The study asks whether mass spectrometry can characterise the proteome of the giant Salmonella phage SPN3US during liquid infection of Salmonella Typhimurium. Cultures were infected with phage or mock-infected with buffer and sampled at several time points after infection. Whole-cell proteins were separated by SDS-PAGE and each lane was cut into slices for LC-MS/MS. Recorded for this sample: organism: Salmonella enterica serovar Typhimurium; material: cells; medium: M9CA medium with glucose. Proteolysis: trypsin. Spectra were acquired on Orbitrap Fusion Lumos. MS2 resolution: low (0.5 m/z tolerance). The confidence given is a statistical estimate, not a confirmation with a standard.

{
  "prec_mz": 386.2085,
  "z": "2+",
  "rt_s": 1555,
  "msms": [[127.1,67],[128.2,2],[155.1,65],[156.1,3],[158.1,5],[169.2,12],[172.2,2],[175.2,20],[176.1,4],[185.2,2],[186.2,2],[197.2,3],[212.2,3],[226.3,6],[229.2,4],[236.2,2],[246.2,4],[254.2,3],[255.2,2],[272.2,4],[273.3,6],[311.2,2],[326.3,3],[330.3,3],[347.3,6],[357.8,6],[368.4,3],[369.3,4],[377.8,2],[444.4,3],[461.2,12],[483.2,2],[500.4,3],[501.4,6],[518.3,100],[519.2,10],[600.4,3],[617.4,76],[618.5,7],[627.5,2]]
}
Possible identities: {"GPVGNTAR": "confident, 99%"}
Molecular formula: C31H54N12O11; Intensity explained: 83%; Residues the ladder does not order: G1-P2
Peak annotations: 127.1 a2 | 155.1 b2 | 158.1 y1-NH3 | 175.2 y1 | 226.3 a3 | 229.2 y2-NH3 | 236.2 b3-H2O | 246.2 y2 | 254.2 b3 | 311.2 b4 | 330.3 y3-NH3 | 347.3 y3 | 461.2 y4 | 500.4 y5-H2O | 518.3 y5 | 519.2 y5 iso1 | 600.4 y6-NH3 | 617.4 y6 | 618.5 y6 iso1